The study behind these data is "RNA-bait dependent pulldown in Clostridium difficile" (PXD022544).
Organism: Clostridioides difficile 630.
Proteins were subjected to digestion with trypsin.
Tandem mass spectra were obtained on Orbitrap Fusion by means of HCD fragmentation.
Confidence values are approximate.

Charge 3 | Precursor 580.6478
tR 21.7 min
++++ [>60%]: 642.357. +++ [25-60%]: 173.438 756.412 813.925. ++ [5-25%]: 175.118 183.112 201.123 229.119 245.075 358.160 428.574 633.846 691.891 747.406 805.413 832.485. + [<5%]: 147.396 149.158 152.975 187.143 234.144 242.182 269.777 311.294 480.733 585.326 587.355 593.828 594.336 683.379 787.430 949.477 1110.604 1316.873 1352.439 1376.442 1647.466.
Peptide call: LDEVPKRDQEIIER
Conf.: 0.99
Other possibilities: none in contention
Mods: none | Calculated monoisotopic mass: 1738.9214 Da | Precursor error: +0.1 ppm | Matched intensity: 72% | Cleavages seen: 7 of 13 | Protein: NH(3)-dependent NAD(+) synthetase (nadE, Q189Z0) | Measured neutral mass: 1738.922 Da
Fragment annotation: y(1) at 175.118, a(2) at 201.123, b(2) at 229.119, DE internal at 245.075, b(3) at 358.160, y(9) 2+ at 593.828, y(10)-NH3 2+ at 633.846, y(10) 2+ at 642.357, y(11)-NH3 2+ at 683.379, y(11) 2+ at 691.891, y(12)-H2O 2+ at 747.406, y(12) 2+ at 756.412, y(6) at 787.430, y(13)-NH3 2+ at 805.413, y(13) 2+ at 813.925